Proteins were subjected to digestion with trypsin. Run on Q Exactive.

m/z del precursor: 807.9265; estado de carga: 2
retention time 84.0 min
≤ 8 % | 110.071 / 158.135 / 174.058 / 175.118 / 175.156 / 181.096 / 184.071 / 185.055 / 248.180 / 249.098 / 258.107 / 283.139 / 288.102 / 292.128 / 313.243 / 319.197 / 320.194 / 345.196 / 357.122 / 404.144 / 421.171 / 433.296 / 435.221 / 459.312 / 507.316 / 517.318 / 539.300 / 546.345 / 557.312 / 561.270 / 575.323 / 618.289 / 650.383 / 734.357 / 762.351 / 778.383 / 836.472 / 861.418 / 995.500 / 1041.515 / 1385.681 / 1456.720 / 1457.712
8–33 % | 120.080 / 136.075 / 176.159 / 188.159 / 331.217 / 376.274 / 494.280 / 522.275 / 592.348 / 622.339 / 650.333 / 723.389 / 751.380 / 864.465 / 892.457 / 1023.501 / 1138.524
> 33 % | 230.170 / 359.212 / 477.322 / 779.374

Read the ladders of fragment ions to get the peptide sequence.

Precursor (2+) at m/z 807.9265: neutral mass 1613.838 Da.

We read the y series from the C-terminus, starting from water plus a proton (19.018):
y1 376.274: +357.256 = K(+229.16)
y2 477.322: +101.048 = T
y3 592.348: +115.026 = possibly D
y4 723.389: +131.041 = M
y5 836.472: +113.083 = L/I
Between the last y ion and the whole peptide (MH+): 778.37 = a stretch that the mass alone does not identify

Take a proton (1.007) as the start and read the b series from the N-terminus:
b1 359.212: +358.205 = E with the terminal +229.16
b2 522.275: +163.063 = Y
b3 650.333: +128.058 = Q
b4 779.374: +129.041 = E
b5 892.457: +113.083 = L/I
b6 1023.501: +131.044 = M
b7 1138.524: +115.023 = possibly D
The gap from the last b ion to the whole peptide (MH+, less water) is 458.31, which corresponds to possibly K(+229.16) + T

So far the sequence reads (tmt)-EYQELM<115.023>TK(tmt), with masses in place of the unread parts. I and L are not distinguished.

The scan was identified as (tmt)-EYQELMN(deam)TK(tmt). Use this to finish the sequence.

- N(deam): calculated 115.027, observed 115.023
Its calculated mass is 1613.838 Da, and the precursor gives 1613.838.

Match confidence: 0.99
Explained peaks:
136.075,Imm-Y
230.170,whole tag
258.107,QE internal
292.128,YQ internal
331.217,a1
359.212,b1
376.274,y1
421.171,YQE internal
459.312,y2-H2O
477.322,y2
494.280,a2
522.275,b2
575.323,y3-NH3
592.348,y3
622.339,a3
650.333,b3
723.389,y4
751.380,a4
762.351,b4-NH3
779.374,b4
836.472,y5
864.465,a5
892.457,b5
995.500,a6
1023.501,b6
1138.524,b7